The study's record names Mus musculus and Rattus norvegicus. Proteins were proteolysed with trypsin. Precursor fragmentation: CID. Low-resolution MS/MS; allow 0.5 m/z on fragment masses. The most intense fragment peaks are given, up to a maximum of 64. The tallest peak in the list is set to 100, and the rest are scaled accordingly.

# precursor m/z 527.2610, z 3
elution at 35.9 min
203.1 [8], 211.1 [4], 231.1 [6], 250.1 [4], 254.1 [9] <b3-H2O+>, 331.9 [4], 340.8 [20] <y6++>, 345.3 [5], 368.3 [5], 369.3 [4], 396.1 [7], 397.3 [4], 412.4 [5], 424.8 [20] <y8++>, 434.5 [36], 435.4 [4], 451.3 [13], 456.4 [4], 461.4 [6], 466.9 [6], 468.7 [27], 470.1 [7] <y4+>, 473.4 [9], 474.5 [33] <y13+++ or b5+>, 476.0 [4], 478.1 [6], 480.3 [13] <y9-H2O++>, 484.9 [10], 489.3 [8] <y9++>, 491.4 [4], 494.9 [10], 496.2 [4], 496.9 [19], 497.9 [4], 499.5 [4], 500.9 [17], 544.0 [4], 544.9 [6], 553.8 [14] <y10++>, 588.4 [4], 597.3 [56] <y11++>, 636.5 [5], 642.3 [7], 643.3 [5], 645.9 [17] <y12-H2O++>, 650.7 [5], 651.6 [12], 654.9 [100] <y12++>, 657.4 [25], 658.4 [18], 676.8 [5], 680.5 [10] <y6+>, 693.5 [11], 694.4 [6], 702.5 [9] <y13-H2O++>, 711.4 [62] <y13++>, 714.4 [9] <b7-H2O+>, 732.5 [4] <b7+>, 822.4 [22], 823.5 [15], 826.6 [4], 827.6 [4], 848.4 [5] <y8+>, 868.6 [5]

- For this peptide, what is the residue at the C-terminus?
  R = arginine.

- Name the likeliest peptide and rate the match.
  - GTLDSEEPAPLTHGR, 0.99

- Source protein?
  Inhibitory synaptic factor 2A (Insyn2a, Q3USH1, Mus musculus), residues 232 to 246.

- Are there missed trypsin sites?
  Zero.

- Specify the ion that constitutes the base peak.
  It is y12++ at m/z 654.9: the last 12 residues (DSEEPAPLTHGR), charge 2+.